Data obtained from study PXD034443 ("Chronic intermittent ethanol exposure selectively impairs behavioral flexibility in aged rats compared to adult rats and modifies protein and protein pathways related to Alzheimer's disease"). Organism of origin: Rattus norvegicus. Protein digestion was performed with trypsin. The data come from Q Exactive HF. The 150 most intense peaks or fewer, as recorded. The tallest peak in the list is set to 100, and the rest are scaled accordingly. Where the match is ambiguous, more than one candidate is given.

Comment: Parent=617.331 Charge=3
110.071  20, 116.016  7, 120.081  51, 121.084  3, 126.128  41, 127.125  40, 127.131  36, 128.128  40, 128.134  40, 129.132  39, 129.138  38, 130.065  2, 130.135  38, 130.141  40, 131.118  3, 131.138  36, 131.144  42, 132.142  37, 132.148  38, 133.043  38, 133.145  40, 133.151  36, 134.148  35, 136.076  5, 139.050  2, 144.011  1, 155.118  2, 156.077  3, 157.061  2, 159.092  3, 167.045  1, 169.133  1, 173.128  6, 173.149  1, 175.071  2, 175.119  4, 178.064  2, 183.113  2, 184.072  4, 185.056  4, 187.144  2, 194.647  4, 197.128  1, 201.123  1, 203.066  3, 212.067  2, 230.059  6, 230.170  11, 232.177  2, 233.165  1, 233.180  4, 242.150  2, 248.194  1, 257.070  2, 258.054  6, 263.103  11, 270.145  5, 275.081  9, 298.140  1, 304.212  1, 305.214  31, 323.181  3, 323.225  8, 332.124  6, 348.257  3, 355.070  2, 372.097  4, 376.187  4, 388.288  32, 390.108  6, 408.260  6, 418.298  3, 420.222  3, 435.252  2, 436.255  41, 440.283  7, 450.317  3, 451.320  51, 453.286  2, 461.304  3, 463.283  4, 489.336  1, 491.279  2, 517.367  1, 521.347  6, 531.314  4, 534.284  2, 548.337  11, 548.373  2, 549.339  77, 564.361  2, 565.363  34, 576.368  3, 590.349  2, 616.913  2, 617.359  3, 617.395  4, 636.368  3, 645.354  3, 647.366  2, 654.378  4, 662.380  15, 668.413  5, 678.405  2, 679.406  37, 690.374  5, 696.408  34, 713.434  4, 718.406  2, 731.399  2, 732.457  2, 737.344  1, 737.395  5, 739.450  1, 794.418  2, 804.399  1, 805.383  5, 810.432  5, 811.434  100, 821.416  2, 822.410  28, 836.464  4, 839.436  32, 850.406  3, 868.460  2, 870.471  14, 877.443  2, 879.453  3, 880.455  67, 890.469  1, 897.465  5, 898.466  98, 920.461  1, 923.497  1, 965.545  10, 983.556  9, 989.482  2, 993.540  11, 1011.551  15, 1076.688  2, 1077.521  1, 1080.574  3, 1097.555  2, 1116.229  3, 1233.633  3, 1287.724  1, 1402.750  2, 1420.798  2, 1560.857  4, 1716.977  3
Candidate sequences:
1) (+304.21)-MLFDSIC(+57.02)NNK(+304.21) (confidence 99%)
Mods: a TMTpro tag on the N-terminus, carbamidomethylation on C7 and a TMTpro tag on K10; Share of listed intensity explained: 81%; Cleavages seen: 9 of 9; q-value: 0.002; Cleavage: one end was not made by the enzyme
Peak identities:
m/z 811.434: b4
m/z 898.466: b5
m/z 549.339: b2
m/z 880.455: b5-H2O
m/z 451.320: y1
m/z 120.081: Imm-F
m/z 131.144: reporter
m/z 126.128: reporter
m/z 436.255: b1
m/z 127.125: reporter
m/z 130.141: reporter
m/z 128.134: reporter
m/z 128.128: reporter
m/z 133.145: reporter
m/z 129.132: reporter
m/z 132.148: reporter
m/z 129.138: reporter
m/z 130.135: reporter
m/z 133.043: Imm-C(cam)
m/z 679.406: y3
m/z 132.142: reporter
m/z 131.138: reporter
m/z 127.131: reporter
m/z 133.151: reporter
m/z 134.148: reporter
m/z 565.363: y2
m/z 696.408: b3
m/z 839.436: y4
m/z 305.214: whole tag
m/z 822.410: y4-NH3
m/z 1011.551: b6
m/z 662.380: y3-NH3
m/z 870.471: a5
m/z 548.337: y2-NH3
m/z 263.103: int(FD)
m/z 993.540: b6-H2O
m/z 983.556: a6
m/z 275.081: int(C(+57.02)N)
m/z 521.347: a2
m/z 173.128: int(SI-CO)
m/z 408.260: a1
m/z 668.413: a3
m/z 185.056: int(DS-H2O)
m/z 376.187: int(LFD)
m/z 420.222: y4++
m/z 121.084: Imm-F iso1
m/z 203.066: int(DS)
m/z 175.071: int(DS-CO)
m/z 183.113: int(SI-H2O)
m/z 201.123: int(SI)